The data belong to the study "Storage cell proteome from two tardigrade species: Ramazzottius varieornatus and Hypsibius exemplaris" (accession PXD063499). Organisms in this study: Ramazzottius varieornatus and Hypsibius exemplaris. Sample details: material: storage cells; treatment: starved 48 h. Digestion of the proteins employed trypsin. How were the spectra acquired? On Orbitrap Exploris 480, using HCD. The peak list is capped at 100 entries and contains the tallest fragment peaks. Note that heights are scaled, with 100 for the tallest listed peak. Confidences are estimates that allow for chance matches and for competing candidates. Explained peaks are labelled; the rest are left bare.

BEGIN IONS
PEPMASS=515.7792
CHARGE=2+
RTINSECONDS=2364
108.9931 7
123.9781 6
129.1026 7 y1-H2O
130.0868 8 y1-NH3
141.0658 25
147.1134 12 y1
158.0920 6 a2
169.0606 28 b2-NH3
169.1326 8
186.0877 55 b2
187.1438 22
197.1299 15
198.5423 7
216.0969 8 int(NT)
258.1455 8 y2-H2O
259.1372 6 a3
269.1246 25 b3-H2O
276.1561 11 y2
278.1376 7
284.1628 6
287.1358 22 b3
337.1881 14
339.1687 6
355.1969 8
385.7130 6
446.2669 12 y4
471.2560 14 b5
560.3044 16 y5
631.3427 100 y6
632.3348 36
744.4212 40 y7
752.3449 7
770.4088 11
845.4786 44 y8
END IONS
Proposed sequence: ANTLANGLEK, low; else ANTIANGLEK, low
The I/L forms fit the peaks equally well.
Measured neutral mass: 1029.544 Da